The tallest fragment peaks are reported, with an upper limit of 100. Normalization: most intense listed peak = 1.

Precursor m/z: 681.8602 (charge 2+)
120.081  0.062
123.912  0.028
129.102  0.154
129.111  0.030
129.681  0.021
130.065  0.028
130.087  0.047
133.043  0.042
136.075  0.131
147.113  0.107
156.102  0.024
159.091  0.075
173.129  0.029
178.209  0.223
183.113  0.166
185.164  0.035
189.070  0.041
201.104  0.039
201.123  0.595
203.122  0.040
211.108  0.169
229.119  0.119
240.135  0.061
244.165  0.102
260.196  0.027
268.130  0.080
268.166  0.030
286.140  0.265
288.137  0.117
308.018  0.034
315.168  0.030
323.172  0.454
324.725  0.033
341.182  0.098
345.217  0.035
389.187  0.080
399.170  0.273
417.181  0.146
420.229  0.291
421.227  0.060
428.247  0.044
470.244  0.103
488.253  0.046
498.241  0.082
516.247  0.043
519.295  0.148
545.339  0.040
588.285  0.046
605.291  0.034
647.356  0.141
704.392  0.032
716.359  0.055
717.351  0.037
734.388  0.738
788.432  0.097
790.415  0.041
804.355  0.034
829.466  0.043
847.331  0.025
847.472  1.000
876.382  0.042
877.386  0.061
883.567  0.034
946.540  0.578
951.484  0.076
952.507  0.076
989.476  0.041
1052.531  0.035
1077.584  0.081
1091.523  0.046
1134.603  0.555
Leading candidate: EVGMVLSQVC[+57.0215]LK, probability 0.99
Modifications: carbamidomethylation on C10
Mass error: +0.8 ppm
Bond coverage: 10 of 11
Protein match: Apolipoprotein B-100 (APOB, F7CEU1)
Measured neutral mass: 1361.706 Da
Identified fragments:
| m/z | ion |
|---|---|
| 129.102 | y1-H2O |
| 130.087 | y1-NH3 |
| 133.043 | imm. C(cam) |
| 147.113 | y1 |
| 189.070 | internal GM |
| 201.123 | a2 |
| 211.108 | b2-H2O |
| 229.119 | b2 |
| 260.196 | y2 |
| 268.130 | b3-H2O |
| 286.140 | b3 |
| 288.137 | internal VGM |
| 315.168 | internal SQV |
| 389.187 | a4 |
| 399.170 | b4-H2O |
| 417.181 | b4 |
| 420.229 | y3 |
| 488.253 | a5 |
| 498.241 | b5-H2O |
| 516.247 | b5 |
| 519.295 | y4 |
| 647.356 | y5 |
| 716.359 | b7 |
| 734.388 | y6 |
| 829.466 | y7-H2O |
| 847.472 | y7 |
| 946.540 | y8 |
| 1077.584 | y9 |
| 1134.603 | y10 |

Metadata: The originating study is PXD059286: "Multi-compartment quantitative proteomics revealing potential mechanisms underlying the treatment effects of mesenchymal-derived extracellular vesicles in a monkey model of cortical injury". In terms of species, the sample is from Macaca mulatta. Sample conditions: material: depleted plasma; health: cortical injury of primary motor cortex; time: 14 days after injury (before second infusion). Digest: trypsin. Instrument: Orbitrap Fusion Lumos; fragmentation: HCD.